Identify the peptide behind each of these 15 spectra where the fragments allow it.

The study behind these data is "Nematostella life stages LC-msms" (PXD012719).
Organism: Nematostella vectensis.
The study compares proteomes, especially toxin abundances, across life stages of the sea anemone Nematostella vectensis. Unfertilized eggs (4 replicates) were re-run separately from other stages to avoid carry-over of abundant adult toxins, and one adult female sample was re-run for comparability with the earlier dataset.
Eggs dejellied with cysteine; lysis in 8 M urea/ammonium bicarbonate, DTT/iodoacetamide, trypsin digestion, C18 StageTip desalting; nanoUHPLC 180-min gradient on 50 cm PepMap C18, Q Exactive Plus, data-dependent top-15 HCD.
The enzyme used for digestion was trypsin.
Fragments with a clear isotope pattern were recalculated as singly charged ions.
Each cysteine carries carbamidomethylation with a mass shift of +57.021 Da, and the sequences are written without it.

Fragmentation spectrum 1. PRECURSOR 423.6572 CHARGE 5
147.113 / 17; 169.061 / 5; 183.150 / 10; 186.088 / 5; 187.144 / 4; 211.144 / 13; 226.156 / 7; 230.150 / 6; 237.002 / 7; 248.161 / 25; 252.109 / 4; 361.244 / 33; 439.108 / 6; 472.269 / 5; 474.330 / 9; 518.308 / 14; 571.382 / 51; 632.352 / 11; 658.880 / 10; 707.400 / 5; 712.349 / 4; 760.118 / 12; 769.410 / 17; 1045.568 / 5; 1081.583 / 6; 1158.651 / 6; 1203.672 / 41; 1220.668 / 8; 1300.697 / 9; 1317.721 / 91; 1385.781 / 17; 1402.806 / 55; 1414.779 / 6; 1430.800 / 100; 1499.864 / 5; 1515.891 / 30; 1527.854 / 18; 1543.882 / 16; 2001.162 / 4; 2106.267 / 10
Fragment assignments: 1430.800 (b12) | 1402.806 (a12) | 571.382 (y5) | 361.244 (y3) | 1515.891 (a13) | 248.161 (y2) | 147.113 (y1) | 1543.882 (b13) | 211.144 (b2) | 183.150 (a2) | 658.880 (b11++) | 474.330 (y4) | 226.156 (internal PK) | 230.150 (y2-H2O) | 252.109 (internal HN) | 712.349 (internal PKEELD) | 2001.162 (y17)
Putative peptide: IPKEELDKILHNIPLLTK (confidence 98%)
Residues whose order the peaks leave open: K3-H11

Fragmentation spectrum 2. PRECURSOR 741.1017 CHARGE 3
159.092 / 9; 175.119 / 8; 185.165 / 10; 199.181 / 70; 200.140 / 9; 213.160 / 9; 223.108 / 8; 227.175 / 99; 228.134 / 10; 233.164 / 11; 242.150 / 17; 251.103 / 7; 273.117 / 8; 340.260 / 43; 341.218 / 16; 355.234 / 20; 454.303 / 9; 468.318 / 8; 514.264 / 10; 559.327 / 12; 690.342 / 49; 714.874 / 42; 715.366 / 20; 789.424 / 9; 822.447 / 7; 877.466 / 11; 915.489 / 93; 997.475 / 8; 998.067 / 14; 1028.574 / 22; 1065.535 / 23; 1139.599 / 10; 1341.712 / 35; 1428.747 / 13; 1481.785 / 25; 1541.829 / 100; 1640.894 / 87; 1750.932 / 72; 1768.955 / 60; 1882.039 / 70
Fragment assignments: 1541.829 (y15) | 227.175 (b2) | 915.489 (y9) | 1640.894 (y16) | 1750.932 (y17-H2O) | 1882.039 (y18) | 199.181 (a2) | 1768.955 (y17) | 690.342 (y7) | 340.260 (b3) | 714.874 (y14++) | 1341.712 (y13) | 1028.574 (y10) | 355.234 (internal IIQ) | 242.150 (internal IQ) | 341.218 (internal IQV) | 998.067 (y19++) | 1428.747 (y14) | 228.134 (internal QV) | 185.165 (internal VI-CO) | 1139.599 (y11-NH3) | 454.303 (internal IIQV) | 213.160 (internal VI) | 200.140 (internal QV-CO) | 273.117 (internal SGQ) | 468.318 (internal LIIQ)
Putative peptide: LLIIQVISGQQLPKPQGSSSK (confidence 99%)
Residues whose order the peaks leave open: G9-Q11, P13-K14, P15-K21

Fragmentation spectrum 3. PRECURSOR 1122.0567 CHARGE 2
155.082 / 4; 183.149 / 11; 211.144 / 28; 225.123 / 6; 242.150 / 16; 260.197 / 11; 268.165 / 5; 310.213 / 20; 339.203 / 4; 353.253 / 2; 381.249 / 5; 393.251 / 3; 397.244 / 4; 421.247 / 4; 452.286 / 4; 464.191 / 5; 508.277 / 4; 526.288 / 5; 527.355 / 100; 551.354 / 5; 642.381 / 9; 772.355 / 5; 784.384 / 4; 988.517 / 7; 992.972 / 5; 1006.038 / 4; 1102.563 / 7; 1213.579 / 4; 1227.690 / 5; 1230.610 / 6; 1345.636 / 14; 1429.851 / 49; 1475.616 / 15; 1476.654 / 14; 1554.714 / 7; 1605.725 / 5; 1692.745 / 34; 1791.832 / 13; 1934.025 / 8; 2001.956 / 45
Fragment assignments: 527.355 (y5) | 2001.956 (y18) | 1692.745 (y15) | 211.144 (internal PL) | 310.213 (internal PLV) | 242.150 (b2) | 1345.636 (y12) | 1791.832 (y16) | 260.197 (y2) | 183.149 (internal PL-CO) | 642.381 (y6) | 988.517 (y9) | 1102.563 (y10) | 1230.610 (y11) | 225.123 (b2-NH3) | 526.288 (internal PLVSE) | 268.165 (internal PGI) | 992.972 (y18-NH3++) | 381.249 (internal PGII) | 551.354 (b5) | 1605.725 (y14) | 397.244 (internal PLVS) | 452.286 (b4) | 155.082 (internal PG) | 339.203 (b3) | 1213.579 (y11-NH3)
Putative peptide: IQPLVSEMDQNSQMDPGIIK (confidence 99%)
Residues whose order the peaks leave open: I1-Q2, E7-M8, S12-M14, P16-I18, I19-K20

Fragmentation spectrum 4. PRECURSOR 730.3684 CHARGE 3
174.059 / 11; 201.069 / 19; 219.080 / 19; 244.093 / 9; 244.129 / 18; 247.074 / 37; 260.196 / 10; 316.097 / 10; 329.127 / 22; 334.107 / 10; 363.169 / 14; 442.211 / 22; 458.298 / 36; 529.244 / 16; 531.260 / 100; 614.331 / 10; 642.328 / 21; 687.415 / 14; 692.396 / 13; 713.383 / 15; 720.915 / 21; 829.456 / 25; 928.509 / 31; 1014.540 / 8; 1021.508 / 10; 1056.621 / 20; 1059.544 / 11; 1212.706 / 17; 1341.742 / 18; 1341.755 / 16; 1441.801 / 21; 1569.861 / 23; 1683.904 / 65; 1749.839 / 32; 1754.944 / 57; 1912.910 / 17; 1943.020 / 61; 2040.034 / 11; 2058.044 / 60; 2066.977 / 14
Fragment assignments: 1683.904 (y15) | 1943.020 (y18) | 2058.044 (y19) | 1754.944 (y16) | 247.074 (b2) | 458.298 (y4) | 829.456 (y7) | 1569.861 (y14) | 720.915 (y13++) | 1056.621 (y9) | 219.080 (a2) | 1212.706 (y11) | 1341.755 (y12) | 692.396 (y6) | 2040.034 (y19-H2O) | 334.107 (b3) | 316.097 (b3-H2O) | 260.196 (y2) | 244.093 (internal NE)
Putative peptide: MDSTANEVEGVKVHSFPTIK (confidence 99%)
Residues whose order the peaks leave open: G10-V11, K12-V13, S15-F16, P17-T18, I19-K20

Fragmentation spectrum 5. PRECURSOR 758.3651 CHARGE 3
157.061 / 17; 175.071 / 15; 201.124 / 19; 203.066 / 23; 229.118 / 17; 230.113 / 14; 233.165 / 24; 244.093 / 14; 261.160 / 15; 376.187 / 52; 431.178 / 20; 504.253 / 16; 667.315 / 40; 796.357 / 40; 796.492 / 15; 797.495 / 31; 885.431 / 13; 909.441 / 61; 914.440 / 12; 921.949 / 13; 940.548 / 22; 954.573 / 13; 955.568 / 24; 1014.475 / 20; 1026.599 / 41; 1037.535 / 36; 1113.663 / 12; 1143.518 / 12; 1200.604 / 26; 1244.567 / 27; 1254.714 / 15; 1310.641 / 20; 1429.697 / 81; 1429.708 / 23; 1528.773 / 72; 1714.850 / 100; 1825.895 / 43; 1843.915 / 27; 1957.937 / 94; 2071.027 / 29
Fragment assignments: 1714.850 (y13) | 1957.937 (y15) | 1528.773 (y12) | 909.441 (y7) | 1825.895 (y14-NH3) | 796.357 (y6) | 667.315 (y5) | 1037.535 (y8) | 2071.027 (y16) | 1200.604 (y9) | 1429.708 (y11) | 203.066 (b2) | 1310.641 (y10-H2O) | 431.178 (b4) | 201.124 (internal VT) | 229.118 (internal DL) | 504.253 (y4) | 175.071 (a2) | 230.113 (internal TQ) | 244.093 (internal DQ) | 921.949 (y14++)
Putative peptide: SDLDQWVTQYKLEYSQNR (confidence 99%)
Residues whose order the peaks leave open: S1-D2, T8-Q9, S15-R18

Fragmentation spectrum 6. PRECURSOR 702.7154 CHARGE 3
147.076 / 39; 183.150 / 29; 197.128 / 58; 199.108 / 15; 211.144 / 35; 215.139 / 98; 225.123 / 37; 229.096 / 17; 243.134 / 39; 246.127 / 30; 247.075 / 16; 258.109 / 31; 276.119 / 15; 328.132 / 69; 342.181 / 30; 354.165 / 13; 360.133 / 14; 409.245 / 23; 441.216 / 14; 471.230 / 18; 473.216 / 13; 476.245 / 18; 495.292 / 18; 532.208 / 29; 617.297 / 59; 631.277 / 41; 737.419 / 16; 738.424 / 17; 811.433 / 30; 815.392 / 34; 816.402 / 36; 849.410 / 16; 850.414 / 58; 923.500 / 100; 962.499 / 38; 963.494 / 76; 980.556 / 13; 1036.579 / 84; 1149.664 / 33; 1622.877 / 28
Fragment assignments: 923.500 (y7) | 215.139 (a2) | 1036.579 (y8) | 243.134 (b2) | 225.123 (b2-H2O) | 1149.664 (y9) | 811.433 (y13++) | 495.292 (y4) | 737.419 (y6) | 360.133 (internal NNM) | 473.216 (internal LNNM) | 354.165 (b3-H2O)
Putative peptide: ELEILNNMLIWLEGYKK (confidence 90%)
Residues whose order the peaks leave open: E1-L2, E3-I4, L5-M8, L12-E13, G14-K17

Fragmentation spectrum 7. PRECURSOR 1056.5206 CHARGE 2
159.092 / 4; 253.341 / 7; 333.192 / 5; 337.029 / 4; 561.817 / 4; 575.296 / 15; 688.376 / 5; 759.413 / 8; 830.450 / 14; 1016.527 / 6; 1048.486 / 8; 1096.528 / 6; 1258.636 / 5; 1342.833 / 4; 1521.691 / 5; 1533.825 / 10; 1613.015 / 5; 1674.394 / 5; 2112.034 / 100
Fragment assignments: 2112.034 (precursor) | 575.296 (y4) | 830.450 (y7) | 1533.825 (y12) | 759.413 (y6) | 1016.527 (y8) | 1096.528 (b9) | 333.192 (y2) | 1258.636 (y10) | 688.376 (y5) | 159.092 (imm. W)
Putative peptide: MGFNEFKELWAALNQWK (confidence 99%)
Residues whose order the peaks leave open: M1-E5, F6-K7, E8-L9, N14-Q15, W16-K17

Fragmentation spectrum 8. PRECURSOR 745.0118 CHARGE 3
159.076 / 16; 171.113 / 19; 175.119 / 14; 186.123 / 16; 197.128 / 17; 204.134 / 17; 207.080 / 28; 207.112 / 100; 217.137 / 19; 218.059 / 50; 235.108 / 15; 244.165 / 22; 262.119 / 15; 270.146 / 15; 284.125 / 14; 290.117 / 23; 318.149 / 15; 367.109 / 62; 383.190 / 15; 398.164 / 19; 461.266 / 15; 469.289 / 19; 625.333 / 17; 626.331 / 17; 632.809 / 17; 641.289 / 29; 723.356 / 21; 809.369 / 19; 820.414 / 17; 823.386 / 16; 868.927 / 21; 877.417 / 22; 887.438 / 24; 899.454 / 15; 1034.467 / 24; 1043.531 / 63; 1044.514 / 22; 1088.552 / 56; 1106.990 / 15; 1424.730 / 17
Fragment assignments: 367.109 (y3) | 641.289 (b7) | 207.080 (y2) | 1034.467 (b11-H2O) | 877.417 (b18++) | 809.369 (b9) | 398.164 (b5) | 284.125 (internal DPA)
Putative peptide: GGDPAKDPAQDTGKVTNTLCGM (confidence 90%)
Residues whose order the peaks leave open: G1-A5, K6-D7, P8-A9, Q10-T18, G21-M22

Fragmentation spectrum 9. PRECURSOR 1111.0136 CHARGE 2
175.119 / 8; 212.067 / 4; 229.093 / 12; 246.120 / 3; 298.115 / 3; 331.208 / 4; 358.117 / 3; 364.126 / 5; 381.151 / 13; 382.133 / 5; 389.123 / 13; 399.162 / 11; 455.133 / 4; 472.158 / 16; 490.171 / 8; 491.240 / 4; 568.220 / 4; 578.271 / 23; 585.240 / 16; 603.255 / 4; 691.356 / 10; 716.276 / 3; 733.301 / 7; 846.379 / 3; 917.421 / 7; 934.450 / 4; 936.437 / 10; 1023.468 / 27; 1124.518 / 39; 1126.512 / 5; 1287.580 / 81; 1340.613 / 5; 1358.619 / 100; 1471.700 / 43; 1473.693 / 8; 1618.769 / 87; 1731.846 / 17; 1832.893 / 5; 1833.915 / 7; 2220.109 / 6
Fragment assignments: 1358.619 (y12) | 1618.769 (y14) | 1287.580 (y11) | 1471.700 (y13) | 1124.518 (y10) | 1023.468 (y9) | 578.271 (y5) | 1731.846 (y15) | 472.158 (b4-H2O) | 585.240 (b5-H2O) | 389.123 (b3) | 229.093 (b2) | 691.356 (y6) | 936.437 (y8) | 490.171 (b4) | 175.119 (y1) | 733.301 (b6-NH3) | 917.421 (b8-NH3) | 1832.893 (y16) | 1340.613 (y12-H2O) | 212.067 (b2-NH3) | 603.255 (b5) | 331.208 (y3) | 934.450 (b8) | 491.240 (y4) | 846.379 (b7-NH3)
Putative peptide: NNCTIFLAYTSNMISCGVR (confidence 99%)
Residues whose order the peaks leave open: N12-M13, G17-V18

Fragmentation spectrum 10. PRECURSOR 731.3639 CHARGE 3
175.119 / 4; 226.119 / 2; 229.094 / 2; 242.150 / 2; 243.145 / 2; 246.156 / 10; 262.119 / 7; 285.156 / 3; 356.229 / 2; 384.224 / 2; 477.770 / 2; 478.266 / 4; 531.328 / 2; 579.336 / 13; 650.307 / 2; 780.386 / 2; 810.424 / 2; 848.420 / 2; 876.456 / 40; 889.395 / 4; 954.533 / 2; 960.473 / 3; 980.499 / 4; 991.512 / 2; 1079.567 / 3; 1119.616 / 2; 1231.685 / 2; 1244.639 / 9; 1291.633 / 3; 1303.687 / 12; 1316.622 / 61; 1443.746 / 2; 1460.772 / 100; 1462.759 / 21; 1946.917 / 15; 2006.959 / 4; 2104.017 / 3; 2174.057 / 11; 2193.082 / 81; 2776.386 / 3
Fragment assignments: 1316.622 (b11) | 876.456 (y8) | 1946.917 (b17) | 1303.687 (y11) | 246.156 (y2) | 175.119 (y1) | 889.395 (b8) | 2006.959 (y17-NH3) | 2104.017 (y18-NH3) | 960.473 (y16-NH3++) | 650.307 (b11-NH3++)
Putative peptide: APSFEEIDRRDPVAFSEAR (confidence 60%)

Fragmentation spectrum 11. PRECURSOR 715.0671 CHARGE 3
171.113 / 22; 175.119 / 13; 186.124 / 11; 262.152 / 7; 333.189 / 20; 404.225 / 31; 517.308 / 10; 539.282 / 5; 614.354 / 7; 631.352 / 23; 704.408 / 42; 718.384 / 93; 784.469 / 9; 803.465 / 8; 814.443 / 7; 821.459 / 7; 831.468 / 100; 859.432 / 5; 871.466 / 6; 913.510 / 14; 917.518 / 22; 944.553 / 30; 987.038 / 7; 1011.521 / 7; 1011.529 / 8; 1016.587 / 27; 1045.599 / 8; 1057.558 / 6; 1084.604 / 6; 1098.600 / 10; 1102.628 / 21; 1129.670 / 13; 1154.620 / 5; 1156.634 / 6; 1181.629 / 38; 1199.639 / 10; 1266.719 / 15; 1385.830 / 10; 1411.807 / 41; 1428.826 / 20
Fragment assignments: 831.468 (y8) | 718.384 (y7) | 704.408 (b14-H2O++) | 1181.629 (b12-H2O) | 404.225 (y4) | 944.553 (y9) | 631.352 (y6) | 171.113 (b2) | 1102.628 (y11) | 333.189 (y3) | 913.510 (b9) | 175.119 (y1) | 186.124 (internal GK) | 517.308 (y5) | 1199.639 (b12) | 1098.600 (b11) | 784.469 (b8) | 1045.599 (y10) | 262.152 (y2) | 987.038 (y19++) | 814.443 (y8-NH3) | 1084.604 (y11-H2O) | 539.282 (internal PLAEQ)
Putative peptide: VAFGKPLAEQGTILSNIAASR (confidence 99%)
Residues whose order the peaks leave open: V1-A2, F3-A8

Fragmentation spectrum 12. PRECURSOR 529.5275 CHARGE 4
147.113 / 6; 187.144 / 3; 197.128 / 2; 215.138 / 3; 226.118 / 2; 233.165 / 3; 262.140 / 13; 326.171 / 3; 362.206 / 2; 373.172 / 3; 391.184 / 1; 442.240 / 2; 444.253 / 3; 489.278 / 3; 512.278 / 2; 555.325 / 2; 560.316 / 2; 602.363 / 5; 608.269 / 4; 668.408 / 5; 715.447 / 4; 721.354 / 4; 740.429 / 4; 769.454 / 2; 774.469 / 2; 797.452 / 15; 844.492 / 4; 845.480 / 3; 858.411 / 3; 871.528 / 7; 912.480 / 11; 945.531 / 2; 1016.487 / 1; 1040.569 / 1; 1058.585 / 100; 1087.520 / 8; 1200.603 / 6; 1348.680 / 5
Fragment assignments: 1087.520 (y11) | 1200.603 (y12) | 147.113 (y1) | 608.269 (y6) | 721.354 (y7) | 858.411 (y8) | 1016.487 (y10)
Putative peptide: KGEKDPLFLAGTHIMEGSGK (confidence 90%)
Residues whose order the peaks leave open: K1-F8, G11-T12, M15-G19

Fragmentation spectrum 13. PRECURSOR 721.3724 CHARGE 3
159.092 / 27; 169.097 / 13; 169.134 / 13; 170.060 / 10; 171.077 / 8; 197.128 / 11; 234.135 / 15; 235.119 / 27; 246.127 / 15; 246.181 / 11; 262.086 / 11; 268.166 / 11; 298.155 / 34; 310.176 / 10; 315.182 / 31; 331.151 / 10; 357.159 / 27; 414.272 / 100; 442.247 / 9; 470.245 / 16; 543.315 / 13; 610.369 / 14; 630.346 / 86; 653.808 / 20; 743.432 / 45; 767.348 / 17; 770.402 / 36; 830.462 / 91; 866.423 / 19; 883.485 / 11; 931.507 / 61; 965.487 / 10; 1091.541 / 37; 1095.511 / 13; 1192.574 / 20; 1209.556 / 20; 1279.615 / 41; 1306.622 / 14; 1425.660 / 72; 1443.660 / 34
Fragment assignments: 414.272 (y4) | 830.462 (y8) | 630.346 (y6) | 931.507 (y9) | 743.432 (y7) | 1279.615 (y12) | 1091.541 (y10) | 770.402 (b6) | 298.155 (b2-NH3) | 315.182 (b2) | 159.092 (imm. W) | 357.159 (internal PVC) | 470.245 (internal PVCI) | 610.369 (b5) | 169.134 (internal VP-CO) | 543.315 (y5) | 169.097 (internal PA) | 883.485 (b7) | 262.086 (internal TC) | 246.181 (y2) | 197.128 (internal VP) | 268.166 (internal PAV) | 442.247 (b7++)
Putative peptide: WKVPVCISTCTSLSEPAVK (confidence 99%)
Residues whose order the peaks leave open: W1-K2, V3-V5, S8-T9, P16-A17, V18-K19

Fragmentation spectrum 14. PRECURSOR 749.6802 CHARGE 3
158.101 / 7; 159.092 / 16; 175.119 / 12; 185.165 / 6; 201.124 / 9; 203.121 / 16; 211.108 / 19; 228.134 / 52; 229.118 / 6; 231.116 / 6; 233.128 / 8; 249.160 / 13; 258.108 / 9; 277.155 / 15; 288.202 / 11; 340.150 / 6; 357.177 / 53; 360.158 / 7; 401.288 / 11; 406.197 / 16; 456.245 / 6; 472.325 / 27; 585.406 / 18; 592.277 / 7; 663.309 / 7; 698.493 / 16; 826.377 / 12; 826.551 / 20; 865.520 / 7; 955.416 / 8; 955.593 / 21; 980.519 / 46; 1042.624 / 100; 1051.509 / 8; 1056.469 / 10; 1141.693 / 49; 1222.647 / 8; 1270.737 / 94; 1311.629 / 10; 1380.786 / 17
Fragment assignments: 159.092 (imm. W) | 826.377 (y7) | 1056.469 (y9) | 201.124 (y2-NH3) | 955.416 (y8) | 663.309 (y6) | 592.277 (y5) | 185.165 (a2)
Putative peptide: VICLAPYGMWTEYACVDAK (confidence 90%)
Residues whose order the peaks leave open: V1-W10, C15-K19

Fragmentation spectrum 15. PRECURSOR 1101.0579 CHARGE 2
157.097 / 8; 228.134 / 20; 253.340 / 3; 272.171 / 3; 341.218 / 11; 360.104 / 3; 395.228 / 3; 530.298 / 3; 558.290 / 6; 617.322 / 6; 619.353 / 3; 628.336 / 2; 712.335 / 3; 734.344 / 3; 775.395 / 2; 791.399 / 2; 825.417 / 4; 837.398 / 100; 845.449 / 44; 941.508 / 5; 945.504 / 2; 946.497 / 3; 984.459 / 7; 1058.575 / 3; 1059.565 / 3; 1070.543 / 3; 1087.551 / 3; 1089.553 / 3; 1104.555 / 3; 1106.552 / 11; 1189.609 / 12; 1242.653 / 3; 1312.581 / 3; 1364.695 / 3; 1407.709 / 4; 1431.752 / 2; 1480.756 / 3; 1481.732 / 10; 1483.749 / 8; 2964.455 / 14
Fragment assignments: 837.398 (y8) | 228.134 (b2) | 984.459 (y9) | 558.290 (internal PPSLY) | 1087.551 (b10-NH3) | 734.344 (b6) | 1104.555 (b10) | 1364.695 (b12) | 395.228 (internal PPSL) | 946.497 (b8)
Putative peptide: QVVEDYIVTGLFPPSLYSSS (confidence 90%)
Residues whose order the peaks leave open: Q1-V2, V3-Y6, I7-V8, T9-G10, P13-S20